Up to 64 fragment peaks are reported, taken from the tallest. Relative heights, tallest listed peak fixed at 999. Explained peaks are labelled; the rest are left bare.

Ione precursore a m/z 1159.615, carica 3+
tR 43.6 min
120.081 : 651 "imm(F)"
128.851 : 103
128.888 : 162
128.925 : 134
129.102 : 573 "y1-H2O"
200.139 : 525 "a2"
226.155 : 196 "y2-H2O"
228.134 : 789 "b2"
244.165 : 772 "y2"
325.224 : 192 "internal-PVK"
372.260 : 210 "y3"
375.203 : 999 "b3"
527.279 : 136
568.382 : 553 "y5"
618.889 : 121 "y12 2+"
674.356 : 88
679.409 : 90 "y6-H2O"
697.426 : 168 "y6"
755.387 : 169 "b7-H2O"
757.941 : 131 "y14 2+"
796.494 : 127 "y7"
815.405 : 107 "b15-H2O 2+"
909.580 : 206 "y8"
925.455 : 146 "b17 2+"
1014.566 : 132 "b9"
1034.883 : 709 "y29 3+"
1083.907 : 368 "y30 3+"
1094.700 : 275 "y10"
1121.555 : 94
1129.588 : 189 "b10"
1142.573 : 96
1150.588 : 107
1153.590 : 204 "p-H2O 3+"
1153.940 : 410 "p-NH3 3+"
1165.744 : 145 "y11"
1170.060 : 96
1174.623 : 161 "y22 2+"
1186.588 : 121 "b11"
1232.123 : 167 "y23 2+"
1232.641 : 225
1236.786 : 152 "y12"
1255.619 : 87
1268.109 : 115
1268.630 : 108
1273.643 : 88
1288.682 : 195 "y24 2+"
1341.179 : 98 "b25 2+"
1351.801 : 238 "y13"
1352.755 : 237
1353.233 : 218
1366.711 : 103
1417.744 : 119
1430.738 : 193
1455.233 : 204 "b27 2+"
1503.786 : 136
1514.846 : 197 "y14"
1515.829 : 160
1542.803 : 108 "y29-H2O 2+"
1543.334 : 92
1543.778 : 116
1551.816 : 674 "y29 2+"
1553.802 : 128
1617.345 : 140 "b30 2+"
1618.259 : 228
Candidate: NLFPATEKLDGC(pam)TVSMALYDAAGKLVEPVKPK, 65%
Measured neutral mass: 3475.823 Da

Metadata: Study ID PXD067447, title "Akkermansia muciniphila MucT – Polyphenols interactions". Taxonomy: Akkermansia muciniphila ATCC BAA-835. Experimental condition: strain: MucT (ATCC BAA-835); material: cells; medium: basal medium; treatment: vehicle control; time: 21 h. The digesting enzyme was trypsin. Acquisition: HCD on Orbitrap Exploris 480.